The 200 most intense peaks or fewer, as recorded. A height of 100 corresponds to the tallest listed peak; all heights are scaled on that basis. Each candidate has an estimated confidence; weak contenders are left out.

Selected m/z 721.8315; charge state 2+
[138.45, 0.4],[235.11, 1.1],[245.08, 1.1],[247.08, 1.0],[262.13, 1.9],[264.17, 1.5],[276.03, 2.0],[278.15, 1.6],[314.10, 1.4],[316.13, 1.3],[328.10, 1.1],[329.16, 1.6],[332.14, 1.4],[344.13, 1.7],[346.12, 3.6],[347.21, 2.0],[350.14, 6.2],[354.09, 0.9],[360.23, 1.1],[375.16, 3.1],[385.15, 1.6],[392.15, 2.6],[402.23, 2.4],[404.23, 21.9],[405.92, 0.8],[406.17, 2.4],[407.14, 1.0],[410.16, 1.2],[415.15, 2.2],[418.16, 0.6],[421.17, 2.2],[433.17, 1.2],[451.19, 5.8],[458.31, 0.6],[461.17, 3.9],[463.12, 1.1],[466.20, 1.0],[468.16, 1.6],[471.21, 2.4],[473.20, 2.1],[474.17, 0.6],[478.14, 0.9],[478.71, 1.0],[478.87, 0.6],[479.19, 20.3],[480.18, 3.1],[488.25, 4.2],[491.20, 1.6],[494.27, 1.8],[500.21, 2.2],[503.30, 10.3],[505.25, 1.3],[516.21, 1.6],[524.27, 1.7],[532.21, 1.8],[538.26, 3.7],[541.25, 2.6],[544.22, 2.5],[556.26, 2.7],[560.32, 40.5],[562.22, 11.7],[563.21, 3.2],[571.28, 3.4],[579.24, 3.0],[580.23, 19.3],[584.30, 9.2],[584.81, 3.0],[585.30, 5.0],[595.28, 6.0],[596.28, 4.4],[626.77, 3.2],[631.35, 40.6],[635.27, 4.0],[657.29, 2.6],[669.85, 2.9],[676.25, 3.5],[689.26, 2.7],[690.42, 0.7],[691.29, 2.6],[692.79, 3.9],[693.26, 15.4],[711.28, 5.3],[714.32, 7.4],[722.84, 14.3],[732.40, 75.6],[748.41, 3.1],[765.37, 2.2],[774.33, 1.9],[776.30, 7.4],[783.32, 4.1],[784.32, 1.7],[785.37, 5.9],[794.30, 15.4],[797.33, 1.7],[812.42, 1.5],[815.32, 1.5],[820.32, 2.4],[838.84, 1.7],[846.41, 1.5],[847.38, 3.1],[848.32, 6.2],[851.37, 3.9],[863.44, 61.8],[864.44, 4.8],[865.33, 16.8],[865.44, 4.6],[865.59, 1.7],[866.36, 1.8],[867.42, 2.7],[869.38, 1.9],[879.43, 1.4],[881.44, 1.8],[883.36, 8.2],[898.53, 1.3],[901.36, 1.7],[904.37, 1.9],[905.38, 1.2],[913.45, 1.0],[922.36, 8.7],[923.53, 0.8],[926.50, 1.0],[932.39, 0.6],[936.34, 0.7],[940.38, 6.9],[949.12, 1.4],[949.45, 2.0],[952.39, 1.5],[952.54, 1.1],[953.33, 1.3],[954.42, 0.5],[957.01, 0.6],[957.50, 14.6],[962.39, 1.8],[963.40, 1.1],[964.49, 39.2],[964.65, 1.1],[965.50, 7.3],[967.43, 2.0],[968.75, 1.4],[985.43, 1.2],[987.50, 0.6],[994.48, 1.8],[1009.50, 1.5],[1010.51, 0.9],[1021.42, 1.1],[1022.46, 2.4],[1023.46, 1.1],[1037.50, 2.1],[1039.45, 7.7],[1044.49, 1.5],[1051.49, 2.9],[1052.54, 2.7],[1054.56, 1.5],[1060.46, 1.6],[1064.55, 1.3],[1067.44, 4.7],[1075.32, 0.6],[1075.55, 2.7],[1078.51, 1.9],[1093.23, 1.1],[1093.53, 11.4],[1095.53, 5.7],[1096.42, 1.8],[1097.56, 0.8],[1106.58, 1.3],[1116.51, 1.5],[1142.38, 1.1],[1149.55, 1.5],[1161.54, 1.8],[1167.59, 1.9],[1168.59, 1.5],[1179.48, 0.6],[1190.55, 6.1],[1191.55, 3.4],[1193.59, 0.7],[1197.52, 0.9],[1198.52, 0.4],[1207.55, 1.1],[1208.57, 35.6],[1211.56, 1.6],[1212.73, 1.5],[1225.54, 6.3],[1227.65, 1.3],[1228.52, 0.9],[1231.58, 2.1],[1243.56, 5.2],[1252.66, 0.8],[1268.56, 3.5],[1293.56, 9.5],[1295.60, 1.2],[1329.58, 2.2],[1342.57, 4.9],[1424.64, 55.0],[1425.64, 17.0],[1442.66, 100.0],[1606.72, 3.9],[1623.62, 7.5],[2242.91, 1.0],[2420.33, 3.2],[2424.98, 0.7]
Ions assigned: 347.21 is y3, 404.23 is y4, 503.30 is y5, 560.32 is y6, 631.35 is y7, 732.40 is y8, 863.44 is y9, 964.49 is y10, 1093.53 is y11, 1208.57 is y12, 235.11 is b2, 350.14 is b3, 580.23 is b5, 711.28 is b6, 883.36 is b8, 940.38 is b9, 1039.45 is b10, 1197.52 is b12, 1268.56 is b13, 846.41 is y9-NH3, 1190.55 is y12-H2O, 461.17 is b4-H2O, 562.22 is b5-H2O, 693.26 is b6-H2O, 794.30 is b7-H2O, 922.36 is b9-H2O, 1021.42 is b10-H2O, 1442.66 is p, 245.08 is internal DE, 346.12 is internal DET, 864.44 is y9 isotope, 865.44 is y9 2nd isotope, 965.50 is y10 isotope, 1191.55 is y12-H2O isotope, 1198.52 is b12 isotope
Sequence: SFDETMTAGVGTAR
Est. probability: 0.99
Molecular formula: C59H95N17O23S
Explained intensity: 54%

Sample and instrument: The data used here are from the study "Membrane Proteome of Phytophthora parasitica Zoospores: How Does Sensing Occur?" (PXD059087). Biological source: Phytophthora nicotianae. Conditions of this sample: material: zoospore flagella membrane fraction; time: zoospore stage; medium: V8 liquid medium, then 2% water agar for 7 days, zoospores released in water; extract: membrane-enriched (Mem-PER), SDS-PAGE gel band in-gel tryptic digest. Proteins were digested with trypsin. The peptides were measured on timsTOF Pro.